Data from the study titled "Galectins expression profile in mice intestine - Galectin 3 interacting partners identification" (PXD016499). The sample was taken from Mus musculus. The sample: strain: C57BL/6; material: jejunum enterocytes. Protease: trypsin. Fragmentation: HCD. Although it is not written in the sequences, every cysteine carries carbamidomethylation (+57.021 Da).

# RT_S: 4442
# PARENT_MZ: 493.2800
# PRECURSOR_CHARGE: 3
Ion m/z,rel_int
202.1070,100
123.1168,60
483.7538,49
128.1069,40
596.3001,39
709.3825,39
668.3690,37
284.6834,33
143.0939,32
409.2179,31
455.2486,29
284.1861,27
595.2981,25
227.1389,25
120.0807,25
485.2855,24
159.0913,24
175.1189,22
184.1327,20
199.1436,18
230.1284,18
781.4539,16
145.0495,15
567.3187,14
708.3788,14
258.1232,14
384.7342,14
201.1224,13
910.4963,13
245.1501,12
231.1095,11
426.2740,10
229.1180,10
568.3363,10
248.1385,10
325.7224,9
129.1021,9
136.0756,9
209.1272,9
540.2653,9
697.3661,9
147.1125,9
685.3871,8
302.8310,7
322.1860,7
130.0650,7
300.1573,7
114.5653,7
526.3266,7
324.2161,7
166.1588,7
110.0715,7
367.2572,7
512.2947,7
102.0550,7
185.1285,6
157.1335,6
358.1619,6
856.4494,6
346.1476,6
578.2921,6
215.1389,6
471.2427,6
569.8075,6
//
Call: (+42.01)-LALDIEITTYRK
Est. probability: 0.85
Other contenders: none of these (prob. 0.15)
Molecular formula: C67H112N16O21
Calculated monoisotopic mass: 1476.8188 Da
Precursor mass error: -0.4 ppm
Matched intensity: 25%
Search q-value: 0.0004
Taxon: Mus musculus
Fragment matches:
y1+: 147.1125
y4+: 567.3187
y5+: 668.3690
y6+: 781.4539
y7+: 910.4963
y8++: 512.2947
y9++: 569.8075
b2+: 227.1389
b4+: 455.2486
b5+: 568.3363
b6+: 697.3661
y1-H2O+: 129.1021
b2-H2O+: 209.1272
a1+: 128.1069
a2+: 199.1436
internal DIE: 358.1619
internal LDIE: 471.2427
E immonium: 102.0550
Y immonium: 136.0756